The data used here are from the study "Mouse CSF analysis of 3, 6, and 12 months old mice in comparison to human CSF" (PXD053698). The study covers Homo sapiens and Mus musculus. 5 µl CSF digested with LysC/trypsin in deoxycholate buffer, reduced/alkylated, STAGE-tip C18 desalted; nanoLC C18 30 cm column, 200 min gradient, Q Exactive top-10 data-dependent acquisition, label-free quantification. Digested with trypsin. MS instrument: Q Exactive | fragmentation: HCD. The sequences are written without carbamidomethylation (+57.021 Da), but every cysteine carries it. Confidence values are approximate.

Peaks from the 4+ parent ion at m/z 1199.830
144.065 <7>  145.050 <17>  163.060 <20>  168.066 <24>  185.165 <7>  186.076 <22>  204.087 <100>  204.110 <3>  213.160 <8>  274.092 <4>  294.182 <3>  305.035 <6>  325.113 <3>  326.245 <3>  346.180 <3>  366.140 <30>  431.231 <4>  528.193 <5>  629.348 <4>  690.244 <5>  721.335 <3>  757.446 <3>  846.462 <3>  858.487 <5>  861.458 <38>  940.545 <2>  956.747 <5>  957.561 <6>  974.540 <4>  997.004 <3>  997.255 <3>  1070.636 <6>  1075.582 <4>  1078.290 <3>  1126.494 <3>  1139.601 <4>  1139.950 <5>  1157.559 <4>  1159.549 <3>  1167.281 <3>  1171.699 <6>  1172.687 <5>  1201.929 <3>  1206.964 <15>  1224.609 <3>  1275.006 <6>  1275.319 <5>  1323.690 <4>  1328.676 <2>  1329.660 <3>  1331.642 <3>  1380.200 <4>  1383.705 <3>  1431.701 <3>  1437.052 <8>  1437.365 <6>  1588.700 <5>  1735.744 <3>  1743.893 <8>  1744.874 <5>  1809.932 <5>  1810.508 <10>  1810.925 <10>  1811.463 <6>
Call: LVLSSEKTVLTPATNHMGN(HexNAc2Hex6)VTFTIPANREFK as its M+2 isotope, probable, 90%
Modifications: an N-glycan of composition HexNAc2Hex6 on N19
Theoretical neutral mass: 4793.2727 Da
Protein: Complement C3 (C3, P01024)
Location: 67-97
Precursor neutral mass: 4795.291 Da (M+2 peak)
Residues the ladder does not order: L1-V2, S4-E6, P12-H16, M17-V20, T21-F22, P25-E29, F30-K31
Assigned peaks:
144.065 <7>(HexNAc fragment)  145.050 <17>(?)  163.060 <20>(?)  168.066 <24>(HexNAc-2H2O)  185.165 <7>(a2)  186.076 <22>(HexNAc-H2O)  204.087 <100>(HexNAc)  204.110 <3>(?)  213.160 <8>(b2)  274.092 <4>(?)  294.182 <3>(y2)  305.035 <6>(?)  325.113 <3>(?)  326.245 <3>(b3)  346.180 <3>(?)  366.140 <30>(HexHexNAc)  431.231 <4>(y7++)  528.193 <5>(Hex2HexNAc)  629.348 <4>(b6)  690.244 <5>(?)  721.335 <3>(?)  757.446 <3>(b7)  846.462 <3>(b16++)  858.487 <5>(b8)  861.458 <38>(y7)  940.545 <2>(b9-NH3)  956.747 <5>(?)  957.561 <6>(b9)  974.540 <4>(y8)  997.004 <3>(?)  997.255 <3>(?)  1070.636 <6>(b10)  1075.582 <4>(y9)  1078.290 <3>(?)  1126.494 <3>(?)  1139.601 <4>(?)  1139.950 <5>(?)  1157.559 <4>(?)  1159.549 <3>(?)  1167.281 <3>(?)  1171.699 <6>(b11)  1172.687 <5>(?)  1201.929 <3>(?)  1206.964 <15>(Y1+++)  1224.609 <3>(?)  1275.006 <6>(?)  1275.319 <5>(?)  1323.690 <4>(y11)  1328.676 <2>(Y3+++)  1329.660 <3>(?)  1331.642 <3>(?)  1380.200 <4>(?)  1383.705 <3>(?)  1431.701 <3>(?)  1437.052 <8>(?)  1437.365 <6>(?)  1588.700 <5>(?)  1735.744 <3>(?)  1743.893 <8>(?)  1744.874 <5>(?)  1809.932 <5>(Y1++)  1810.508 <10>(?)  1810.925 <10>(?)  1811.463 <6>(?)